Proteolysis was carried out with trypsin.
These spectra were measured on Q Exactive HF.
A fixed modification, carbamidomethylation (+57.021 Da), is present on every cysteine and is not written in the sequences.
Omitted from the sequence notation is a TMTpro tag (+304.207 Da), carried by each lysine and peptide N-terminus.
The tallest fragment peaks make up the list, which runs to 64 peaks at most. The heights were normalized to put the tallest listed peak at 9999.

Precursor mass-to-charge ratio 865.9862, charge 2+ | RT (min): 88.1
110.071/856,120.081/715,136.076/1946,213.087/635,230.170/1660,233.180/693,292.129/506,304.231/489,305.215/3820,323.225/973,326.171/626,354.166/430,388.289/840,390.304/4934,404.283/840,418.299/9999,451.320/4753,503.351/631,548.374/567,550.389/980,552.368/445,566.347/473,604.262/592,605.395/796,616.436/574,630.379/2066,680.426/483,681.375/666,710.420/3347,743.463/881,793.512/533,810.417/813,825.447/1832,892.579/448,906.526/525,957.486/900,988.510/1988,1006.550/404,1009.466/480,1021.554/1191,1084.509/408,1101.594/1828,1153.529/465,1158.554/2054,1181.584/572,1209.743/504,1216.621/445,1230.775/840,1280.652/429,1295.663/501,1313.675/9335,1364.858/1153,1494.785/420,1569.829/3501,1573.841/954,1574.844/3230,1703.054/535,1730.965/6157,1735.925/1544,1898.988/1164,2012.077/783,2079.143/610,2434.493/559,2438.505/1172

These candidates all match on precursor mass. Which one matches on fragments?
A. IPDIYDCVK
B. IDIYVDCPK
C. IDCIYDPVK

Selected: A, IPDIYDCVK. The counts of b and y ions that match are 15 for A, 5 for B and 7 for C.

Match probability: 99%
Peak labels:
y(1) +K: 451.32
y(2) +V: 550.39
y(3) +C: 710.42
y(4) +D: 825.45
y(5) +Y: 988.51
y(6) +I: 1101.59
y(7) +D: 1216.62
y(8) +P: 1313.68
b(1) +I: 418.30
b(3) +PD: 630.38
b(4) +I: 743.46
b(5) +Y: 906.53
b(6) +D: 1021.55
b(7) +C: 1181.58
b(8) +V: 1280.65
y(8)-H2O: 1295.66
a(1): 390.30
p: 1730.97
internal-PD: 213.09
internal-PDI: 326.17
internal-PDIYD: 604.26
Y immonium: 136.08
whole tag: 305.22